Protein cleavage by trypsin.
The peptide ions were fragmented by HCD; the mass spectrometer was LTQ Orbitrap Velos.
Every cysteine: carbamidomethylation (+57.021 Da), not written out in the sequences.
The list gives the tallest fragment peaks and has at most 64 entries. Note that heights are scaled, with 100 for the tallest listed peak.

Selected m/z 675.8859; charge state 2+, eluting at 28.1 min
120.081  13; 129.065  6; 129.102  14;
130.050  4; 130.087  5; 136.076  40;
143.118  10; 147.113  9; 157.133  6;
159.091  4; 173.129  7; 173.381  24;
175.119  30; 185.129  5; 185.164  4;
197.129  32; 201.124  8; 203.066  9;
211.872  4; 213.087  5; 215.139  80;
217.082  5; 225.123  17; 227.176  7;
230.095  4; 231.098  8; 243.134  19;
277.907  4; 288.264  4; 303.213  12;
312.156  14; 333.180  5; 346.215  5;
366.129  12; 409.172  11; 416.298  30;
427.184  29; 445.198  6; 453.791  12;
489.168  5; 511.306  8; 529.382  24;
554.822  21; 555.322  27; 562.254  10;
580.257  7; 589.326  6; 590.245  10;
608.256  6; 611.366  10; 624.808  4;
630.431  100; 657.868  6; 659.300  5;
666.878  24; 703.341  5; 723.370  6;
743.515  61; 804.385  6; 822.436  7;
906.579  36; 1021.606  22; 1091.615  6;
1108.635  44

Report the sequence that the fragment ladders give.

Taking the precursor at m/z 675.8859 with its charge of 2+, we get a neutral mass of 1349.757 Da.

Start at 19.018 (water plus a proton) and follow the y series from the C-terminus:
y1 175.119: +156.101 = R
y2 303.213: +128.094 = K
y3 416.298: +113.085 = L/I
y4 529.382: +113.084 = L/I
y5 630.431: +101.049 = T
y6 743.515: +113.084 = L/I
y7 906.579: +163.064 = Y
y8 1021.606: +115.027 = D
y9 1108.635: +87.029 = S
Step from the last y ion to MH+: 242.13 = a gap (could be E + L/I, or K + N, in either order)

The b-ion series, read from the N-terminus, with a start of 1.007 (one proton):
b2 243.134: +242.127 = a gap (could be E + L/I, or K + N, in either order)
b4 445.198: +202.064 = a gap (could be A + M, or D + S, in either order)
b5 608.256: +163.058 = Y

Combined: <gap 242.127>SDYLTLLKR. These steps give only the mass of each gap. Read L as L or I.

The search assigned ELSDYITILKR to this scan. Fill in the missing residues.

EL weighs 242.127, for the gap of 242.127.
Calculated mass 1349.755 Da; observed 1349.757 Da.

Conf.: confident, 99%
Ion assignments: {"630.431": "y5", "215.139": "a2", "743.515": "y6", "1108.635": "y9", "136.076": "Imm-Y", "906.579": "y7", "175.119": "y1", "416.298": "y3", "427.184": "b4-H2O", "555.322": "y9^2 isotope", "666.878": "p-H2O^2", "529.382": "y4", "1021.606": "y8", "554.822": "y9^2", "243.134": "b2", "225.123": "b2-H2O", "312.156": "b3-H2O", "366.129": "internal SDY", "453.791": "y7^2", "303.213": "y2", "590.245": "b5-H2O", "611.366": "y10^2", "203.066": "internal SD", "201.124": "internal LS", "511.306": "y8^2", "227.176": "internal IL", "173.129": "internal LS-CO", "804.385": "b7-H2O", "1091.615": "y9-NH3", "608.256": "b5", "445.198": "b4"}